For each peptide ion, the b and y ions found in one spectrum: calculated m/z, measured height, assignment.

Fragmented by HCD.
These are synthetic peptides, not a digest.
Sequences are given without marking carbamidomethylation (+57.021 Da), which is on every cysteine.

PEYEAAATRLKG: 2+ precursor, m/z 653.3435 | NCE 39
204.13 6.0% y2, 227.10 100.0% b2, 317.22 3.0% y3, 390.17 21.0% b3, 473.32 5.0% y4
519.21 8.0% b4, 574.37 7.0% y5, 645.40 24.0% y6, 716.44 40.0% y7, 787.48 61.0% y8
916.52 45.0% y9, 1079.58 70.0% y10, 1208.63 32.0% y11

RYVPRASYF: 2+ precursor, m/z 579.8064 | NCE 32
166.09 56.7% y1, 320.17 10.3% b2, 329.15 49.5% y2, 336.70 68.0% b5^2, 372.22 13.4% b6^2
415.74 36.1% b7^2, 416.18 2.1% y3, 419.24 72.2% b3, 487.22 3.1% y4, 497.27 61.9% b8^2
516.29 6.2% b4, 643.32 4.1% y5, 672.39 2.1% b5, 740.37 79.4% y6, 839.44 54.6% y7
1002.50 100.0% y8

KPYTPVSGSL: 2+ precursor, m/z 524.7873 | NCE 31
132.10 100.0% y1, 219.13 73.0% y2, 226.15 10.0% b2, 294.16 9.0% b5^2, 363.19 9.0% y4
389.22 12.0% b3, 490.27 56.0% b4, 559.31 19.0% y6, 686.39 76.0% b6, 773.42 40.0% b7
830.44 61.0% b8, 917.47 83.0% b9

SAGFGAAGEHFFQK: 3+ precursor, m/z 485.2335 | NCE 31
147.11 25.0% y1, 159.08 78.0% b2, 216.10 29.0% b3, 275.17 7.0% y2, 353.69 6.0% y5^2
363.17 2.0% b4, 418.21 2.0% y6^2, 422.24 21.0% y3, 446.72 16.0% y7^2, 482.24 44.0% y8^2
517.76 24.0% y9^2, 546.27 100.0% y10^2, 569.31 24.0% y4, 590.26 3.0% b12^2, 619.28 2.0% b8
619.80 17.0% y11^2, 648.31 35.0% y12^2, 683.83 3.0% y13^2, 706.37 30.0% y5, 835.41 11.0% y6
892.43 48.0% y7, 963.47 49.0% y8, 1034.51 9.0% y9, 1091.53 39.0% y10

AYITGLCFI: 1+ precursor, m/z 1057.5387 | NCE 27
235.11 30.0% b2, 279.17 9.0% y2, 348.19 21.0% b3, 439.20 60.0% y3, 449.24 23.0% b4
506.26 100.0% b5, 552.29 8.0% y4, 609.31 6.0% y5, 619.34 69.0% b6, 710.35 46.0% y6
779.38 36.0% b7, 823.44 16.0% y7, 926.44 24.0% b8

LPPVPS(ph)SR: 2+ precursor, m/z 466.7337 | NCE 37
175.12 100.0% y1, 211.14 38.0% b2, 262.15 31.0% y2, 308.20 11.0% b3, 410.19 8.0% y7^2
526.20 9.0% y4, 722.32 7.0% y6

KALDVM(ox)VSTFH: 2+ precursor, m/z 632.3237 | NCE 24
156.08 100.0% y1, 200.14 12.0% b2, 303.15 21.0% y2, 313.22 11.0% b3, 404.19 9.0% y3
428.25 20.0% b4, 430.73 1.0% b8^2, 491.22 17.0% y4, 527.32 11.0% b5, 532.76 4.0% y9^2
568.28 2.0% y10^2, 590.29 11.0% y5, 674.35 6.0% b6, 737.33 18.0% y6, 773.42 11.0% b7
836.40 20.0% y7, 860.45 5.0% b8, 951.42 22.0% y8, 961.50 9.0% b9, 1064.51 25.0% y9
1108.57 39.0% b10, 1135.55 27.0% y10

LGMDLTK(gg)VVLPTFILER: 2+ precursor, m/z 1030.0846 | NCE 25
175.12 5.0% y1, 304.16 3.0% y2, 417.18 8.0% b4, 417.25 8.0% y3, 530.26 4.0% b5
530.33 3.0% y4, 631.31 8.0% b6, 677.40 3.0% y5, 714.93 2.0% y11^2, 765.46 11.0% y12^2
822.00 6.0% y13^2, 873.45 29.0% b7, 875.50 100.0% y7, 879.51 7.0% y14^2, 945.03 4.0% y15^2
972.52 48.0% b8, 973.54 31.0% y16^2, 988.58 58.0% y8, 1071.59 37.0% b9, 1087.65 67.0% y9
1184.67 53.0% b10, 1186.72 43.0% y10, 1428.86 14.0% y11, 1529.91 9.0% y12, 1642.92 2.0% b14

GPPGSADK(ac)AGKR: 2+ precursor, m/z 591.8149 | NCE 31
155.08 33.0% b2, 175.12 3.0% y1, 252.13 4.0% b3, 309.16 3.0% b4, 360.24 2.0% y3
396.19 2.0% b5, 431.27 2.0% y4, 437.74 1.0% y8^2, 467.22 2.0% b6, 514.78 18.0% y10^2
563.30 18.0% y11^2, 582.25 1.0% b7, 601.38 7.0% y5, 716.40 5.0% y6, 787.44 7.0% y7
874.47 7.0% y8, 931.50 18.0% y9, 1008.51 1.0% b11, 1028.55 100.0% y10

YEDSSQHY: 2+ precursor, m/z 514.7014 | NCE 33
182.08 4.0% y1, 293.11 38.0% b2, 319.14 99.0% y2, 408.14 9.0% b3, 447.20 7.0% y3
495.17 1.0% b4, 534.23 15.0% y4, 621.26 35.0% y5, 736.29 100.0% y6, 847.32 24.0% b7
865.33 47.0% y7

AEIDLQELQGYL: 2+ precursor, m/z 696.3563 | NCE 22
132.10 26.0% y1, 201.09 28.0% b2, 295.17 25.0% y2, 314.17 14.0% b3, 352.19 28.0% y3
429.20 34.0% b4, 480.25 40.0% y4, 542.28 38.0% b5, 593.33 28.0% y5, 670.34 50.0% b6
722.37 40.0% y6, 799.38 41.0% b7, 850.43 33.0% y7, 912.47 35.0% b8, 963.51 7.0% y8
1040.53 40.0% b9, 1078.54 6.0% y9, 1097.55 100.0% b10, 1260.61 16.0% b11

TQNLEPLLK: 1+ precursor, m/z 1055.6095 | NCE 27
230.11 3.0% b2, 260.20 3.0% y2, 344.16 4.0% b3, 457.24 7.0% b4, 470.33 100.0% y4
586.28 13.0% b5, 599.38 9.0% y5, 683.34 2.0% b6, 712.46 4.0% y6, 796.42 9.0% b7
826.50 8.0% y7, 909.50 14.0% b8